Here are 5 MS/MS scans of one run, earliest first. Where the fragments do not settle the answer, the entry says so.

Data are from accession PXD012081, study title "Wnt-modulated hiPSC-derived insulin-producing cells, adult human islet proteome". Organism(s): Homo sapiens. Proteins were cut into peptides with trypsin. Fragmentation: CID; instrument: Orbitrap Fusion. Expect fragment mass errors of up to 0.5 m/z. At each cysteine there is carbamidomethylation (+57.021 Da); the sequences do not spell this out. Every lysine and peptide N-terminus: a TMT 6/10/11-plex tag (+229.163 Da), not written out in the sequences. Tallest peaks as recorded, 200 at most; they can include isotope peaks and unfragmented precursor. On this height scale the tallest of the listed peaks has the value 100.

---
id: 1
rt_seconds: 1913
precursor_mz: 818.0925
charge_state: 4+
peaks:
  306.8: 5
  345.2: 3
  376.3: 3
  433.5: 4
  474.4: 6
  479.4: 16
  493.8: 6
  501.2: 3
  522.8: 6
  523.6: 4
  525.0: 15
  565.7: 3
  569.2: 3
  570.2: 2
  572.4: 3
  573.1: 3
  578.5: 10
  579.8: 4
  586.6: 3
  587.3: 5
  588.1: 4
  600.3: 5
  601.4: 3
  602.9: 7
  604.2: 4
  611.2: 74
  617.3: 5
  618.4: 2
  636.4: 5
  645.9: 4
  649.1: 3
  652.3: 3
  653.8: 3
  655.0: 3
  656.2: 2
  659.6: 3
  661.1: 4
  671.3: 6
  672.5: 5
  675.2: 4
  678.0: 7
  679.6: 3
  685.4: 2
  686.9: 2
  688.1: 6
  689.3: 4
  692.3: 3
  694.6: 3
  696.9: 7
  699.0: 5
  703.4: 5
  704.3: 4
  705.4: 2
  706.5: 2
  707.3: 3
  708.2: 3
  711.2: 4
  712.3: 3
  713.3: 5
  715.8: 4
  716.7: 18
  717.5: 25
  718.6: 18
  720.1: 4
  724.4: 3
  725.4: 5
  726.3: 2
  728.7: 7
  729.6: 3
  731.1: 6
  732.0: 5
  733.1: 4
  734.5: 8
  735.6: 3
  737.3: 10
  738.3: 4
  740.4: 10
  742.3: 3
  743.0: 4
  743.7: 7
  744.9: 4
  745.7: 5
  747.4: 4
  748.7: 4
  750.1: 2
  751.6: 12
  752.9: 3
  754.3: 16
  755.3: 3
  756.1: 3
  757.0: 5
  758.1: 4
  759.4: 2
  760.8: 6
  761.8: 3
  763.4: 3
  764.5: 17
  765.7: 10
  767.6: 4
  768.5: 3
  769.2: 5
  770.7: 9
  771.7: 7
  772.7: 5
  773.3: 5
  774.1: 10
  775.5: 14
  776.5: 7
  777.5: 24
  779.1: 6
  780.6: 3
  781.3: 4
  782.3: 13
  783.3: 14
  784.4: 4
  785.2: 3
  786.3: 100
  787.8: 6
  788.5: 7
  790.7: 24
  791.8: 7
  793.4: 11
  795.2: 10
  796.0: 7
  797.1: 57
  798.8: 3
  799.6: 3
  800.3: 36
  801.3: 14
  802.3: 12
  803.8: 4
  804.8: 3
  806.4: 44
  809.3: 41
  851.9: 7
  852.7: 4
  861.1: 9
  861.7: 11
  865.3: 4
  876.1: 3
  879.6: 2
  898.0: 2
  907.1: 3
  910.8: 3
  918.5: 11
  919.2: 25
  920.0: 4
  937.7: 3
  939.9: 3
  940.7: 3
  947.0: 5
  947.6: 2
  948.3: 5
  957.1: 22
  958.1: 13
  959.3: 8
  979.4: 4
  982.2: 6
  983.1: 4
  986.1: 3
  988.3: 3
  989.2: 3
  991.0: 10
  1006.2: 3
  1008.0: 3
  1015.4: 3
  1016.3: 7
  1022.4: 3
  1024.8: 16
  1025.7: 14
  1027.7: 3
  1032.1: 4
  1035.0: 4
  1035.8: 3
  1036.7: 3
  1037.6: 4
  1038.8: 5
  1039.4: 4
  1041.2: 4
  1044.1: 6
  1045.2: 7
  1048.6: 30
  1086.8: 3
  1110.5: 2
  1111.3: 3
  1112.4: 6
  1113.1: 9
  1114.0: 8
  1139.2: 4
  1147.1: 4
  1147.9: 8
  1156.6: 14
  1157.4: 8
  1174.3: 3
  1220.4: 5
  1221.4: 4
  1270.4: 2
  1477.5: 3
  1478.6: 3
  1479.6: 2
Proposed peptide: WKCDGDPDCEDGSDESPEQCHMR at M+1 [secure]
Mods: only the fixed ones | Bond coverage: 7 of 22 | From protein: Very low-density lipoprotein receptor (VLDLR, P98155) | Residues whose order the peaks leave open: W1-D4, G5-D6, P7-C9, D11-S13, D14-E15, P17-R23
Annotation:
- y7++, 479.4
- b4++, 525.0
- b6++, 611.2
- y12++ or b8++, 716.7
- b9++, 797.1
- b10++, 861.7
- b11++ or y15++, 919.2
- b13++, 991.0
- y17++, 1024.8
- b4 or b14++, 1048.6
- b15++, 1113.1
- b16++, 1156.6

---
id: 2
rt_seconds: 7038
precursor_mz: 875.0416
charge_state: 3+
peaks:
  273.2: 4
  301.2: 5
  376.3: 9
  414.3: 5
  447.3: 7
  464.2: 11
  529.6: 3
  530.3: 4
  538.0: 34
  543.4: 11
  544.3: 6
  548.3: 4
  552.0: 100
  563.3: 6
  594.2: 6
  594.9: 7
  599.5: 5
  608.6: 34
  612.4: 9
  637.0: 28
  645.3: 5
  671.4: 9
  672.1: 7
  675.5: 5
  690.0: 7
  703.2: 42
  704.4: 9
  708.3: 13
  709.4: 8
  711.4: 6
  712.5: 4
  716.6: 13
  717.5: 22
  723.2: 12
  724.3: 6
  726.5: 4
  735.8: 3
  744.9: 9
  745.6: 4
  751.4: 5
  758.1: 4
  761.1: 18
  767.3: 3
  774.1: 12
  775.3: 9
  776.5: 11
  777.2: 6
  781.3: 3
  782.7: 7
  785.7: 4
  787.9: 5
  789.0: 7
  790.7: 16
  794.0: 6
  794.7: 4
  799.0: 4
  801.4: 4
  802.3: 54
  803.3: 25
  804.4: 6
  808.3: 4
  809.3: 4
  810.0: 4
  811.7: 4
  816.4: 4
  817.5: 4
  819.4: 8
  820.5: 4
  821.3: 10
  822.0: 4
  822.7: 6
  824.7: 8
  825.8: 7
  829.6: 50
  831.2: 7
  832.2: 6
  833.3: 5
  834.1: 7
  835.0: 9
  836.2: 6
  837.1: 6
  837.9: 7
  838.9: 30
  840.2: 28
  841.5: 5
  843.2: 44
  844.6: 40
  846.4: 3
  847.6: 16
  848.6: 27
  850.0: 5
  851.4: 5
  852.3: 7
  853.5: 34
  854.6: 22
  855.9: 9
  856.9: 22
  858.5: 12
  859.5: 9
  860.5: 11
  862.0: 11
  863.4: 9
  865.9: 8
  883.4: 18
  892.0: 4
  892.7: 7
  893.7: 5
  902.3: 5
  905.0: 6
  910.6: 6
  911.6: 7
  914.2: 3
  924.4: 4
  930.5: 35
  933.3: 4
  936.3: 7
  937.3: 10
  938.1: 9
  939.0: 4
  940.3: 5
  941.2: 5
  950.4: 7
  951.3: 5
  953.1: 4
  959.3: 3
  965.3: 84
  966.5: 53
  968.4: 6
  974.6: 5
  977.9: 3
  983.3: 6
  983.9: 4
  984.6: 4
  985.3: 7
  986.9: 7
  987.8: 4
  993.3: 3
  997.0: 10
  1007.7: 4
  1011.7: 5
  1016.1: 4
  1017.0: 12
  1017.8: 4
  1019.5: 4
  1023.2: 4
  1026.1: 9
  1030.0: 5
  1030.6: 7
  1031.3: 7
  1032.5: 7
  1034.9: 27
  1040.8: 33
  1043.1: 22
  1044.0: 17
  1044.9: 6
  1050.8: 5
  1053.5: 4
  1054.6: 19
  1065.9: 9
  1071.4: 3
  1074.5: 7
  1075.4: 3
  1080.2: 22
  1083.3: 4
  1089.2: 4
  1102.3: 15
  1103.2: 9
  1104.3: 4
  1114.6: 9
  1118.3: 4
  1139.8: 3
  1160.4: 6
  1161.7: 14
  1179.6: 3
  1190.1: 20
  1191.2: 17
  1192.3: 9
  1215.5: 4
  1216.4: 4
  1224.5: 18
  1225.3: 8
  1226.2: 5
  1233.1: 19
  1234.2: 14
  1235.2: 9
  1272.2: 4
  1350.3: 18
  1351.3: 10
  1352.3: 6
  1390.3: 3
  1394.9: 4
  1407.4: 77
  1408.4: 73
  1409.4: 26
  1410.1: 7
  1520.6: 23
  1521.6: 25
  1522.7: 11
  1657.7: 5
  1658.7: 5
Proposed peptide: ALECVYHLGCFCCCVCER at M+1 [secure]
Mods: only the fixed ones | Bond coverage: 16 of 17 | From protein: LIM homeobox transcription factor 1-beta (LMX1B, O60663) | Residues whose order the peaks leave open: C16-E17
Annotation:
- b1, 301.2
- b2, 414.3
- y3, 464.2
- b3, 543.4
- b7++, 552.0
- y4, 563.3
- b8++, 608.6
- b9++, 637.0
- b4, 703.2
- y5, 723.2
- y5 iso1, 724.3
- y11++, 761.1
- b11++, 790.7
- b5, 802.3
- b5 iso1, 803.3
- y12++, 829.6
- y6, 883.4
- b6, 965.3
- y15++, 1040.8
- y7, 1043.1
- y7 iso1, 1044.0
- b15++, 1080.2
- b7, 1102.3
- b7 iso1, 1103.2
- y17++, 1161.7
- y8, 1190.1
- y8 iso1, 1191.2
- b17++, 1224.5
- y9, 1350.3
- y9 iso1, 1351.3
- y10, 1407.4
- y10 iso1, 1408.4
- y11, 1520.6
- y11 iso1, 1521.6

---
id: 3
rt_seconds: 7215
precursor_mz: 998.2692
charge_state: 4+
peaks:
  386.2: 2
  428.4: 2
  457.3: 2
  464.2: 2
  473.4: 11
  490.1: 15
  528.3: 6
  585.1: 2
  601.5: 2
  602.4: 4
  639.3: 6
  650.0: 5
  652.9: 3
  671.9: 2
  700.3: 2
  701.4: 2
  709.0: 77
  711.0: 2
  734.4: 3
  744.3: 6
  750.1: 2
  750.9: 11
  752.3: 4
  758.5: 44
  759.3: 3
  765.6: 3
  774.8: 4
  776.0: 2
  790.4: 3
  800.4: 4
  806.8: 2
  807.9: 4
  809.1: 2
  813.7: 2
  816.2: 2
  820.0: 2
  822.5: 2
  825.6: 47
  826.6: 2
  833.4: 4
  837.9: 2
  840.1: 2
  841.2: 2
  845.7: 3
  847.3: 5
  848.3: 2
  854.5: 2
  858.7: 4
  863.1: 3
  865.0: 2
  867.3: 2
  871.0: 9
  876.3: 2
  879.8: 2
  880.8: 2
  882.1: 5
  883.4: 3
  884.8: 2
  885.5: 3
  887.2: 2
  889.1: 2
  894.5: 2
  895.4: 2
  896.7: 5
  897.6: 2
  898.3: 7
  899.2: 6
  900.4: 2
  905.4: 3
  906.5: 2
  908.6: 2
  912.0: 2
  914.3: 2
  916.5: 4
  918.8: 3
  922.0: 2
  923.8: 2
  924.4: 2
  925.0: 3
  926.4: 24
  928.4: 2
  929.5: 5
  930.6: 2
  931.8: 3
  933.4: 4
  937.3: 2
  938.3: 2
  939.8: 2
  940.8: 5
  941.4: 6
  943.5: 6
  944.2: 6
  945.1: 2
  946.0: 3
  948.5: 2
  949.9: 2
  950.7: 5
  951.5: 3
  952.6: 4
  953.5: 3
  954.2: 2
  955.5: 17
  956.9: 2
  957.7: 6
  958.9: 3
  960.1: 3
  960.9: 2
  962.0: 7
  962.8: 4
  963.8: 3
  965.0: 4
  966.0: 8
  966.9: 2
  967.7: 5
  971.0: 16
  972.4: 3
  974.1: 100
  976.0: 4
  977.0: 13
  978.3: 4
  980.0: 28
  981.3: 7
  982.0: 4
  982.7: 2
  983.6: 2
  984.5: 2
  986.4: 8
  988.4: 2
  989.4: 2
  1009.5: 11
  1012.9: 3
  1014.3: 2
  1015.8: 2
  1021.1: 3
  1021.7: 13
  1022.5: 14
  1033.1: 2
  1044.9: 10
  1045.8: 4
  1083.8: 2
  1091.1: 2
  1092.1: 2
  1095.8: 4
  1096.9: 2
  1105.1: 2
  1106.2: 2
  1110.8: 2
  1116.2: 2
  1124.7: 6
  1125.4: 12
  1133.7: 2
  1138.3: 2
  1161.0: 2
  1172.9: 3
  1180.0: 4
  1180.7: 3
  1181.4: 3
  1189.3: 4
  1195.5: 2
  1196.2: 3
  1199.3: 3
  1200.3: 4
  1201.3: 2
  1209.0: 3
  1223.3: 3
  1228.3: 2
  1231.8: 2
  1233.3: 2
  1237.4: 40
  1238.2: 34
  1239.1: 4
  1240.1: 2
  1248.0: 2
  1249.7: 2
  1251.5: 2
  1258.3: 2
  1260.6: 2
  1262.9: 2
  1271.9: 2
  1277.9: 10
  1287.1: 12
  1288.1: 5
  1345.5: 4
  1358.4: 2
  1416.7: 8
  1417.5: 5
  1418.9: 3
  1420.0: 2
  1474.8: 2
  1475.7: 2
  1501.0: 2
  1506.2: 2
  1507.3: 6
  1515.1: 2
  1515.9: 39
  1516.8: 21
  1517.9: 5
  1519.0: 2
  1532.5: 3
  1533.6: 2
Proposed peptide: KLYDYCDVPQCAAPSFDCGKPQVEPK at M+1 [secure]
Mods: only the fixed ones | Bond coverage: 11 of 25 | From protein: Plasminogen (PLG, P00747) | Residues whose order the peaks leave open: K1-D4, Y5-D7, P9-Q10, P14-K20, P21-Q22, P25-K26
Annotation:
- y2, 473.4
- b4++, 490.1
- y3, 602.4
- y4, 701.4
- b7++, 709.0
- b8++, 758.5
- y18+++, 825.6
- b10++, 871.0
- y6, 926.4
- y13++, 974.1
- y14++, 1009.5
- b13++, 1022.5
- y15++, 1044.9
- y16++, 1125.4
- y18++, 1237.4
- y19++, 1287.1
- b7, 1416.7
- b7 iso1, 1417.5
- b8, 1515.9
- b8 iso1, 1516.8

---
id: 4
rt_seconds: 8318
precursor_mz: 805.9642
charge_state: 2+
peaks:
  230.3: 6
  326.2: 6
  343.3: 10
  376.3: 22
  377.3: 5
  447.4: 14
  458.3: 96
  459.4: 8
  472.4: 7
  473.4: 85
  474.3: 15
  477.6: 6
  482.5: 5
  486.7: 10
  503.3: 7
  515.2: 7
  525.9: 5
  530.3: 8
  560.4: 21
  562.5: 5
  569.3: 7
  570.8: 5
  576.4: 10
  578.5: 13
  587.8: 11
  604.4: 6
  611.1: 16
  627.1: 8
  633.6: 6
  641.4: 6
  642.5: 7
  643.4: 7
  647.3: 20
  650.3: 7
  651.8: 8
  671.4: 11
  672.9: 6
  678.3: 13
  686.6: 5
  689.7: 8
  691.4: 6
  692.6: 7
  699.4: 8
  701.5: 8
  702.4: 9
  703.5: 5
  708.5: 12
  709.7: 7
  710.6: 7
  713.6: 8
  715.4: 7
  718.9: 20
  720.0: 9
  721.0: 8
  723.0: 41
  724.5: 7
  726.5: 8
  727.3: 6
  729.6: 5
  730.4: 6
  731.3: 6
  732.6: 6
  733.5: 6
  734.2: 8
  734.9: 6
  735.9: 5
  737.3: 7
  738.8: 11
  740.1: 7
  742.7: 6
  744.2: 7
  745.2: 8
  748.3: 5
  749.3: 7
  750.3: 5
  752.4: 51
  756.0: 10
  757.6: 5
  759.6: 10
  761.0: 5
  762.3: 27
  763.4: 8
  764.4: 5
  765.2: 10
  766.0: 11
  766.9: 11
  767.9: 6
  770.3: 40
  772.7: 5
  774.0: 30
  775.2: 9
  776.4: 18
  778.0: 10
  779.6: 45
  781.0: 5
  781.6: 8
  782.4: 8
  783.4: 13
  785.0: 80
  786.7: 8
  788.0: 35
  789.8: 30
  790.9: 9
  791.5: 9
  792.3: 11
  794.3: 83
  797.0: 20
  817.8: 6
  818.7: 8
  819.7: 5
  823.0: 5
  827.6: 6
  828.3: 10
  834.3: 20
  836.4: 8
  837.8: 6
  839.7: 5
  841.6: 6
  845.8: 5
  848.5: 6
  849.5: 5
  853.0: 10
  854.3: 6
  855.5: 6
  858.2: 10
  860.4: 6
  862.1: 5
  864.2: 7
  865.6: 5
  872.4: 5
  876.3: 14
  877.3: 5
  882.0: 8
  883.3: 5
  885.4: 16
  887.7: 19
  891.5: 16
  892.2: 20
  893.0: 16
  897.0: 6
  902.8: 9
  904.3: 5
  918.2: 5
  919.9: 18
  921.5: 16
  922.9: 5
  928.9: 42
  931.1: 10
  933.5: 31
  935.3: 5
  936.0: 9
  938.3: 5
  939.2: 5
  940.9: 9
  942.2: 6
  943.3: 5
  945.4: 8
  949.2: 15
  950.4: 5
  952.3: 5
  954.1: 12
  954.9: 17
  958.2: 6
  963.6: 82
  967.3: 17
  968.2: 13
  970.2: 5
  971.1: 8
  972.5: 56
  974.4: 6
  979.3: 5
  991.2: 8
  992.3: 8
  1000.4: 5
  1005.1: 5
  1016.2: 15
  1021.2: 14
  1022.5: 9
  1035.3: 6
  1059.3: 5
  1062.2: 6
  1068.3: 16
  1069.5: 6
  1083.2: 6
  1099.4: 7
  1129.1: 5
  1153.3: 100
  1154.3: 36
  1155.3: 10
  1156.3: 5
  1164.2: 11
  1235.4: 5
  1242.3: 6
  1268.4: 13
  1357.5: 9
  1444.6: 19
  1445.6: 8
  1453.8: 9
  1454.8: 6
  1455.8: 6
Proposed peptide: LN[+0.9840]GYPFLEAK [probable]
Mods: deamidation on N2 | Bond coverage: 8 of 9 | From protein: H(+)/Cl(-) exchange transporter 5 (CLCN5, P51795) | Residues whose order the peaks leave open: F6-L7
Annotation:
- b1, 343.3
- y1, 376.3
- y1 iso1, 377.3
- y2, 447.4
- b2, 458.3
- b2 iso1, 459.4
- b3, 515.2
- y3, 576.4
- a4, 650.3
- y4-H2O, 671.4
- b4, 678.3
- precursor-H2O++, 797.0
- y5, 836.4
- y6, 933.5
- y8, 1153.3
- y8 iso1, 1154.3

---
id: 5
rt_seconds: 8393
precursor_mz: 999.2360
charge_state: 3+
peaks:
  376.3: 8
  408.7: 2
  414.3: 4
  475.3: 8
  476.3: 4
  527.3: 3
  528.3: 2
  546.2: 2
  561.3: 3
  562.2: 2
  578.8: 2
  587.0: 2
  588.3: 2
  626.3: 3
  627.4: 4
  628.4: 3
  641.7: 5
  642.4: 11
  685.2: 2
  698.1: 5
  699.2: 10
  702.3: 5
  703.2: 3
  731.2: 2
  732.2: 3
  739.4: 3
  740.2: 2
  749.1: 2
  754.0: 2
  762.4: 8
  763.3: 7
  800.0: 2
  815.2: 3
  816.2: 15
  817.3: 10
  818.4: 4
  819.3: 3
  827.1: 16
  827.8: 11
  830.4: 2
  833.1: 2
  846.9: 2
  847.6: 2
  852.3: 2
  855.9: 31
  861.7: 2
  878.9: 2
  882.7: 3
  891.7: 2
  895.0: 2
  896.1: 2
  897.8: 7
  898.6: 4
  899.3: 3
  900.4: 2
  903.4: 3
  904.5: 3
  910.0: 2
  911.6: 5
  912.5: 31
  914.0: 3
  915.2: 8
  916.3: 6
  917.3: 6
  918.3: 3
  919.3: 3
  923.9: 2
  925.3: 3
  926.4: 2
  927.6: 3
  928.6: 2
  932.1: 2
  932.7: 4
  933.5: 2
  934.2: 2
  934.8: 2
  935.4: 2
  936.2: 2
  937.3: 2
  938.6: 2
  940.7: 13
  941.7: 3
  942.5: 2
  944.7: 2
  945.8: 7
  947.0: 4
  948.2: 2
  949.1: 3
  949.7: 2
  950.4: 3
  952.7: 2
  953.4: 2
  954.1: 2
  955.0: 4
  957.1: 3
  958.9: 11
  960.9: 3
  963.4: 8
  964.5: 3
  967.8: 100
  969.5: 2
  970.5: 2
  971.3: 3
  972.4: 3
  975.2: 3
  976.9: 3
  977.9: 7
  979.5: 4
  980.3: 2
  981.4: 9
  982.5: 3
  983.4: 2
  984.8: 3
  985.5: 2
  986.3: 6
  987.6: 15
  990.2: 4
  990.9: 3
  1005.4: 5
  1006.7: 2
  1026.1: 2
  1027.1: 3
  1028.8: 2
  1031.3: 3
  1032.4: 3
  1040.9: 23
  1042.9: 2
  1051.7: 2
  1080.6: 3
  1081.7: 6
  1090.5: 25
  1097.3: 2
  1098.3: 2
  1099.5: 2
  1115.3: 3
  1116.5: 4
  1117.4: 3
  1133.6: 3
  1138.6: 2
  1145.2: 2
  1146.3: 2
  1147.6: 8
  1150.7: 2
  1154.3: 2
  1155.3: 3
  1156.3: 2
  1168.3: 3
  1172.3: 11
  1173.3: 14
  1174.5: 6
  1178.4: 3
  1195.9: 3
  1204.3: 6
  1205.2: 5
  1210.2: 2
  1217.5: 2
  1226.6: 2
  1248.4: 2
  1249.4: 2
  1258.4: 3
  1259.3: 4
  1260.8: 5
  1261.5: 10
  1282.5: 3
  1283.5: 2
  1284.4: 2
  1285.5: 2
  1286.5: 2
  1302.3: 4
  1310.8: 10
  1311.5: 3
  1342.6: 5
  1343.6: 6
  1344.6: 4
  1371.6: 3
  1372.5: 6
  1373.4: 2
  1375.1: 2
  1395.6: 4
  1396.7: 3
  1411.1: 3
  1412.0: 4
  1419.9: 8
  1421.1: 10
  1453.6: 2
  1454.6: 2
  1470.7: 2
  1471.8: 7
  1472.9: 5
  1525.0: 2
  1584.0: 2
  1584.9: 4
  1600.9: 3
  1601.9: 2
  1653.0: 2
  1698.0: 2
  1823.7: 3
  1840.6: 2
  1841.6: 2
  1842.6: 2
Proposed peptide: NNKPNAGQIQEGIGEAVN[+0.9840]NIVK [uncertain]; or NNKPNAGQIQEGIGEAVNNIVK at M+1 [outside chance]; or N[+0.9840]NKPNAGQIQEGIGEAVNNIVK [outside chance]; or NN[+0.9840]KPNAGQIQEGIGEAVNNIVK [outside chance]
Annotation, assuming the first:
- y1, 376.3
- y2, 475.3
- y4, 702.3
- y4 iso1, 703.2
- b11++, 827.1
- b12++, 855.9
- b4, 912.5
- b14++, 940.7
- y7, 987.6
- b16++, 1040.9
- b17++, 1090.5
- b18++, 1147.6
- y9, 1173.3
- y9 iso1, 1174.5
- b20++, 1261.5
- b21++, 1310.8
- y11, 1343.6
- y11 iso1, 1344.6
- y13, 1600.9
- y13 iso1, 1601.9